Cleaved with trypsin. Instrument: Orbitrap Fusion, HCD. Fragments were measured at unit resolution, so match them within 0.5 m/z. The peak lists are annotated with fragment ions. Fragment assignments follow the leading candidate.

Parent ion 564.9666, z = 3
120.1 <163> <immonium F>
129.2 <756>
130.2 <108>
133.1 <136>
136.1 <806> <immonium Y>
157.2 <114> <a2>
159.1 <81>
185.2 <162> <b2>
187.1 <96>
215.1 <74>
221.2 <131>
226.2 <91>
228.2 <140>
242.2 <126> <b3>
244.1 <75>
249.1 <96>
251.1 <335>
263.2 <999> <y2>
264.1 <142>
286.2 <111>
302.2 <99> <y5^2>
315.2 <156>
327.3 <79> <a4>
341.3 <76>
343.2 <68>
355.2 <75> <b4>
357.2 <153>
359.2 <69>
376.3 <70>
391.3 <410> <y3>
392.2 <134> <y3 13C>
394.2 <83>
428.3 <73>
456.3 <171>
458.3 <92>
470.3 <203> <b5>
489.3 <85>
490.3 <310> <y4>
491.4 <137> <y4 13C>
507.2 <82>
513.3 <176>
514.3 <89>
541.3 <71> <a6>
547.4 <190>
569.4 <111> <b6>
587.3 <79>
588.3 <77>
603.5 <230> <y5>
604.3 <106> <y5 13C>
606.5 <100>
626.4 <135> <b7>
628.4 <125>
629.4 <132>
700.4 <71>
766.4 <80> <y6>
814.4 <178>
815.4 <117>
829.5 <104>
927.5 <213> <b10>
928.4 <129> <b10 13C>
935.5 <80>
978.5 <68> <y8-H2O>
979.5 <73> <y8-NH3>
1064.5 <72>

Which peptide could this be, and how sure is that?
IAGLDVGADDYLVKPF
How sure: 0.99

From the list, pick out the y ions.
y2, y3, y4, y5 and y6.